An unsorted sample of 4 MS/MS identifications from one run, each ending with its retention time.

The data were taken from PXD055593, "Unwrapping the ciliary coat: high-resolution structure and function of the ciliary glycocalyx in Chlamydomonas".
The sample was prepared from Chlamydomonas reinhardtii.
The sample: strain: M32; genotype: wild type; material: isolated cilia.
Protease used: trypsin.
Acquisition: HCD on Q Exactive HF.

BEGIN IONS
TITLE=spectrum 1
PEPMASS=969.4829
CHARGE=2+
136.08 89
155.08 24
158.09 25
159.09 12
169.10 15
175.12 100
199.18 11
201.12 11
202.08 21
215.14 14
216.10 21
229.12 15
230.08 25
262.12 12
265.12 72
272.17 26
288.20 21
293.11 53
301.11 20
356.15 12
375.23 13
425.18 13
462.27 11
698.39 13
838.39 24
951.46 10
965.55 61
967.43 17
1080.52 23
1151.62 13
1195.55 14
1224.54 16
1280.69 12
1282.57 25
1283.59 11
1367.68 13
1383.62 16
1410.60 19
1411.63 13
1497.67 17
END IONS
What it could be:
1. PGSNSQSEWPGLHVSSIR (99%)
Fragment matches: 155.08 b2, 158.09 y1-NH3, 159.09 imm W, 175.12 y1, 288.20 y2, 356.15 b4, 375.23 y3, 425.18 b5-H2O, 462.27 y4, 698.39 y6, 965.55 y9, 1151.62 y10, 1280.69 y11, 1367.68 y12
tR = 130.3 min

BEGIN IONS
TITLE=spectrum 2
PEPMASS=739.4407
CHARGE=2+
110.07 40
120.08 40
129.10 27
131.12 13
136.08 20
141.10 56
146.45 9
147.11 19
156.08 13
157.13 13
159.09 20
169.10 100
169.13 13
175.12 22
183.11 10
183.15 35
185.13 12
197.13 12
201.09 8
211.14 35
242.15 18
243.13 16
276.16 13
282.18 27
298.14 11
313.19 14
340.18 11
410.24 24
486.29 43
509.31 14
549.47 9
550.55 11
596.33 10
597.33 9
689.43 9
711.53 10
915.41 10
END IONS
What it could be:
1. PALQVILEQPLEK (99%)
Fragment matches: 129.10 y1-H2O, 141.10 a2, 147.11 y1, 157.13 int AL-CO, 169.10 b2, 183.15 int PL-CO, 185.13 int AL, 211.14 int PL, 242.15 int LQ, 243.13 int LE, 276.16 y2, 282.18 b3, 313.19 int ALQ, 340.18 int PLE, 410.24 b4, 486.29 y4, 509.31 b5, 597.33 y5-NH3
tR = 165.6 min

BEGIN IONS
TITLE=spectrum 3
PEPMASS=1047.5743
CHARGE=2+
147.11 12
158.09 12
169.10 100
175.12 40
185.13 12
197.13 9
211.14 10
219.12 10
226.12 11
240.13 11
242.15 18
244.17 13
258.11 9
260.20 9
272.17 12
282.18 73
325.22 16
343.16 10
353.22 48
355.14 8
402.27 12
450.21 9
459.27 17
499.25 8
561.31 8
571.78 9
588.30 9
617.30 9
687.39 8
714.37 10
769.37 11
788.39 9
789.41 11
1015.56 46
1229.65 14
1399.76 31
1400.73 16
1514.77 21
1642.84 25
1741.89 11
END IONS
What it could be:
1. PALAVGADGLVDSGALVEAVNR (99%)
Fragment matches: 158.09 y1-NH3, 169.10 b2, 175.12 y1, 185.13 int AL, 242.15 int GAL, 282.18 b3, 325.22 a4, 353.22 b4, 459.27 y4, 588.30 y5, 687.39 y6, 1015.56 y10, 1229.65 y12, 1399.76 y14, 1514.77 y15, 1642.84 y17, 1741.89 y18
tR = 167.2 min

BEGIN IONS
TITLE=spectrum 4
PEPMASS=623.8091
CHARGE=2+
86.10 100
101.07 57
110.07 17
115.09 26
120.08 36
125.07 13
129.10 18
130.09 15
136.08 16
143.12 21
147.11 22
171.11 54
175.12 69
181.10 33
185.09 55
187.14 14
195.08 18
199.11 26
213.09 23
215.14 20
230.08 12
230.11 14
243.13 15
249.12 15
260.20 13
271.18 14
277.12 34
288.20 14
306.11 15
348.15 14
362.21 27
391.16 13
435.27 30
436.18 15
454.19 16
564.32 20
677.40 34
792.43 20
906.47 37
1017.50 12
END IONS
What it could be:
1. DPQNDLEFLR (99%)
Fragment matches: 86.10 imm L/I, 101.07 imm Q, 120.08 imm F, 175.12 y1, 185.09 a2, 195.08 b2-H2O, 213.09 b2, 215.14 int LE-CO, 230.08 int ND, 243.13 int LE, 249.12 int EF-CO, 271.18 y2-NH3, 277.12 int EF, 288.20 y2, 435.27 y3, 564.32 y4, 677.40 y5, 792.43 y6, 906.47 y7, 1017.50 y8-NH3
tR = 134.8 min